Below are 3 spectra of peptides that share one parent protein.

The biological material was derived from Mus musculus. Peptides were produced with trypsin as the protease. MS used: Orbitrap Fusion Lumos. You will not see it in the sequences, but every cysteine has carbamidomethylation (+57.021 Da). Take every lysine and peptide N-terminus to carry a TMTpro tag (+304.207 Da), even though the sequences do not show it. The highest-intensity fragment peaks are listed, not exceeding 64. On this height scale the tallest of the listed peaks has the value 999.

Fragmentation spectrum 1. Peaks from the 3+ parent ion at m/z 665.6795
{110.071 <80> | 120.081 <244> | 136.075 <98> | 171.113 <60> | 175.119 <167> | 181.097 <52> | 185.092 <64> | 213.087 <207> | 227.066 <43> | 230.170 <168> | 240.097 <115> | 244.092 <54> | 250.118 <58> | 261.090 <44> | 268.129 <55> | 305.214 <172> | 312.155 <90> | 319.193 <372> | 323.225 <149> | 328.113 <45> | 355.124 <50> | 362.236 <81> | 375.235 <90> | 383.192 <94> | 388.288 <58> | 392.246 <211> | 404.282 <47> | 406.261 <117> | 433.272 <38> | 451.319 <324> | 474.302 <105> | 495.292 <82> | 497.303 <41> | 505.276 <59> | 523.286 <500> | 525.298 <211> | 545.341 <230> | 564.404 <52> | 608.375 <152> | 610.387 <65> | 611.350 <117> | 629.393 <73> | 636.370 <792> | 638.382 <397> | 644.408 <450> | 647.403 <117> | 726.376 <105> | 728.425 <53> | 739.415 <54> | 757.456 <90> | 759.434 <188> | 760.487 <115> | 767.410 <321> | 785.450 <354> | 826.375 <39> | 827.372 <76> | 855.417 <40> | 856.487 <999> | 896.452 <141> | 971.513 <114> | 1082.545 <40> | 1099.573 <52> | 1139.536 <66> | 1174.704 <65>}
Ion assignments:
175.119  y1 +R
375.235  y3 +TV
474.302  y4 +V
545.341  y5 +A
644.408  y6 +V
759.434  y7 +D
856.487  y8 +P
971.513  y9 +D
1099.573  y10 +Q
392.246  b1 +S
523.286  b2 +M
636.370  b3 +L
767.410  b4 +M
896.452  b5 +E
1139.536  b7 +QD
1082.545  y10-NH3
505.276  b2-H2O
495.292  a2
608.375  a3
739.415  a4
171.113  int(VA)
185.092  int(DP-CO)
213.087  int(DP)
244.092  int(QD)
261.090  int(ME)
312.155  int(PDV)
328.113  int(DPD)
383.192  int(PDVA)
305.214  whole tag
Peptide: SMLMEQDPDVAVTVR (prob. 99%)

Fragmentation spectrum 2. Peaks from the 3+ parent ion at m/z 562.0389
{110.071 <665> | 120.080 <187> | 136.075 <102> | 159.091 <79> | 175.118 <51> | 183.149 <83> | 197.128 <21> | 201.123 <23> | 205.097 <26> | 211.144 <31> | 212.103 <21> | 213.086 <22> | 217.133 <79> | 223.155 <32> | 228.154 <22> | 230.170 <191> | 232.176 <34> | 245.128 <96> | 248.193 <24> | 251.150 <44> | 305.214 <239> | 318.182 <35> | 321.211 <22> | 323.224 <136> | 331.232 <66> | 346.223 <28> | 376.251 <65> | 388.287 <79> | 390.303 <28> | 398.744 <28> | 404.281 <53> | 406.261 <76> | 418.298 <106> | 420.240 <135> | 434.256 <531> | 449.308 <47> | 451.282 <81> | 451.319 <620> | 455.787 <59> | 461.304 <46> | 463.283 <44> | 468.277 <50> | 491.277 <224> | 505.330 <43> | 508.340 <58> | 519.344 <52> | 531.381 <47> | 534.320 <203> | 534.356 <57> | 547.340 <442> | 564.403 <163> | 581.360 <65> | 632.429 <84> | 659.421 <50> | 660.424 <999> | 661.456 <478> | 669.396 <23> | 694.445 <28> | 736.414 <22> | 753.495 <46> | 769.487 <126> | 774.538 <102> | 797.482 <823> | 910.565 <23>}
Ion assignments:
451.319  y1 +K
564.403  y2 +I
661.456  y3 +P
331.232  y3++
774.538  y4 +L
434.256  b1 +E
547.340  b2 +L
660.424  b3 +I
797.482  b4 +H
910.565  b5 +L
455.787  b5++
406.261  a1
519.344  a2
632.429  a3
769.487  a4
183.149  int(LP-CO)
211.144  int(LP)
223.155  int(IH-CO)
251.150  int(IH)
110.071  imm(H)
305.214  whole tag
Peptide: ELIHLLPIK (prob. 99%)

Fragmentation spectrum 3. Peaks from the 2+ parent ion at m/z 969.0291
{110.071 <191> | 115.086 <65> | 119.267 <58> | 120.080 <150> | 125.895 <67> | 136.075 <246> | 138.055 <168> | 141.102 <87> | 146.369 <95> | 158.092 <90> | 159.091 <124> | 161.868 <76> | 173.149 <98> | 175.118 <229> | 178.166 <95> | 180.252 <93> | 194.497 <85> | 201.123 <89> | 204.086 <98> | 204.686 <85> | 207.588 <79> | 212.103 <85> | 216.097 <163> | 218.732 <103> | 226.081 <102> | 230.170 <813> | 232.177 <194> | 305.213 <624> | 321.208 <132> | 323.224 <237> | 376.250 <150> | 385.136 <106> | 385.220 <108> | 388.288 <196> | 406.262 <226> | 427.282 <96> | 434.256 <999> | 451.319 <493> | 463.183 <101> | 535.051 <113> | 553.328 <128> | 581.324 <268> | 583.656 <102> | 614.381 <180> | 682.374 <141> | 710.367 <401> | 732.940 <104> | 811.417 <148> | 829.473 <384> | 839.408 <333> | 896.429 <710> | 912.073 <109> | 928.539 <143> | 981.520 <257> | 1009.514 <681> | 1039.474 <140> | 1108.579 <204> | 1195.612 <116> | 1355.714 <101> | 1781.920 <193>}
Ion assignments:
451.319  y1 +K
614.381  y2 +Y
829.473  y4 +SQ
928.539  y5 +V
434.256  b1 +E
581.324  b2 +F
710.367  b3 +E
839.408  b4 +E
896.429  b5 +G
1009.514  b6 +L
1108.579  b7 +V
1195.612  b8 +S
406.262  a1
553.328  a2
682.374  a3
811.417  a4
981.520  a6
216.097  int(SQ)
463.183  int(FEEG)
120.080  imm(F)
136.075  imm(Y)
305.213  whole tag
Peptide: EFEEGLVSQYK (prob. 99%)

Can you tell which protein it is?
Nucleolar complex protein 3 homolog (Noc3l, Q8VI84).

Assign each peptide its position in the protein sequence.
ELIHLLPIK (148-156), SMLMEQDPDVAVTVR (240-254), EFEEGLVSQYK (295-305).

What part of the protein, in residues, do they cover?
Together they cover 35 out of 807 residues (4%).